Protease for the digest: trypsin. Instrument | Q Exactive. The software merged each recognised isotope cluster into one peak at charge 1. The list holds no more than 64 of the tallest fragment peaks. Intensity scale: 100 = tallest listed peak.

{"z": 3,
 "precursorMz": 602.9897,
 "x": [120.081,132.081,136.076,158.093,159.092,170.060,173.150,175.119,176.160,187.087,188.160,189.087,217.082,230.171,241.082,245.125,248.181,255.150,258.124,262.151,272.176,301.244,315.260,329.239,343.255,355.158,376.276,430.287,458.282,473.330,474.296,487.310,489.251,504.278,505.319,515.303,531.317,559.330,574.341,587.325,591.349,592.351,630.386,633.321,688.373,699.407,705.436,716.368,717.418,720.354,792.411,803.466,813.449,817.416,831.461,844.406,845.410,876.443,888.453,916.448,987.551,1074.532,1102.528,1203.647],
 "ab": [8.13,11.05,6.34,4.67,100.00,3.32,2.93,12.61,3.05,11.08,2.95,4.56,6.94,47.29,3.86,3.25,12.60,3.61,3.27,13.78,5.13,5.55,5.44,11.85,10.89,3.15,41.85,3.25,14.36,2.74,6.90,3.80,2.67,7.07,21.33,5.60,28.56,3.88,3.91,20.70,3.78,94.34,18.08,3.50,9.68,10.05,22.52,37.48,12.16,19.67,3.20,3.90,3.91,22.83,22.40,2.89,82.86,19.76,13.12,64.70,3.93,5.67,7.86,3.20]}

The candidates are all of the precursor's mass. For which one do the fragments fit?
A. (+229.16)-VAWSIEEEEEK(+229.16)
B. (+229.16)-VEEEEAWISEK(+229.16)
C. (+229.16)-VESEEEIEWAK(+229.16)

(+229.16)-VEEEEAWISEK(+229.16), labeled B. Totals of matched b and y ions: 3 for A, 11 for B and 3 for C.

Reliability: very strong
What each peak is:
159.092: immonium W
592.351: y3
845.410: b5
916.448: b6
230.171: whole tag
376.276: y1
716.368: b4
817.416: a5
705.436: y4
505.319: y2
587.325: b3
458.282: b2
888.453: a6
329.239: b1
688.373: a4
1102.528: b7
217.082: SE internal
1074.532: a7
301.244: a1
189.087: SE-28 internal
574.341: y3-18
559.330: a3
487.310: y2-18
258.124: AW internal
430.287: a2